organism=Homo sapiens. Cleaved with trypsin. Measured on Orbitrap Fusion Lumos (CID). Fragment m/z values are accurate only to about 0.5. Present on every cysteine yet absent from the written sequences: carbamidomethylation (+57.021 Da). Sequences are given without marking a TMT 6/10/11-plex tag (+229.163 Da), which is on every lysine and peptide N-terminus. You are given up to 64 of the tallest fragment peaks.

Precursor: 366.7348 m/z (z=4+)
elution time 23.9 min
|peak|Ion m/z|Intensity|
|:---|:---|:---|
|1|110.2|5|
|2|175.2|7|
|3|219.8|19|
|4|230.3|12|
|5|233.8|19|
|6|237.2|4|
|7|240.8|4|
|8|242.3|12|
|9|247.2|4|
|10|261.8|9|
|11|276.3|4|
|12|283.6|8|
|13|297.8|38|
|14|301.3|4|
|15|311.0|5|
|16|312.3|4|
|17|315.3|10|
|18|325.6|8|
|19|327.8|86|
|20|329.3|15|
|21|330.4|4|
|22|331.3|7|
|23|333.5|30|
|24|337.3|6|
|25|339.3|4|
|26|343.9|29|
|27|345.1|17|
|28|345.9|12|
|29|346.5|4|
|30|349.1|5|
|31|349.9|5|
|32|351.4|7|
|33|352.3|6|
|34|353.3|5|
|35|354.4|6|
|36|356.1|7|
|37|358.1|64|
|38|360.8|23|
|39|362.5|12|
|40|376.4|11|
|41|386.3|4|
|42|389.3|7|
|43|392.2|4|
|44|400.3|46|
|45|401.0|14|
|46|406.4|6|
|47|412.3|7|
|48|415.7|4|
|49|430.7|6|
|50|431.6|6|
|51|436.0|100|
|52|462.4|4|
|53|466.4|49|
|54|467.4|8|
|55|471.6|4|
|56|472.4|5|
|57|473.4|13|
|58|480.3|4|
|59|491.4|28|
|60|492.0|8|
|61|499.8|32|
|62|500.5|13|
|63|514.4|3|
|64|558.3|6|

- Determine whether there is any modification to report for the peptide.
  The answer is no.

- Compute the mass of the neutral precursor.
  M = (m/z − 1.00728) × 4 = 1462.910 Da.

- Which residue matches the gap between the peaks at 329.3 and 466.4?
  Subtraction gives 137.1, which matches the residue mass of histidine (H) (137.1).

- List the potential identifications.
  VHQAAVRPK
Probability: 98%

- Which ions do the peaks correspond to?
  * 376.4 = y1+
* 473.4 = y2+
* 315.3 = y3++
* 400.3 = y5++
* 436.0 = y6++
* 499.8 = y7++
* 329.3 = b1+
* 466.4 = b2+
* 233.8 = b2++
* 297.8 = b3++
* 333.5 = b4++
* 301.3 = a1+
* 362.5 = parent-H2O++++
* 110.2 = immonium H
* 467.4 = b2+ iso1

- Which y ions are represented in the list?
  y1, y2, y3, y5, y6 and y7.

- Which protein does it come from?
  Ribosome biogenesis protein SLX9 homolog (SLX9, Q9NSI2), residues 11 to 19.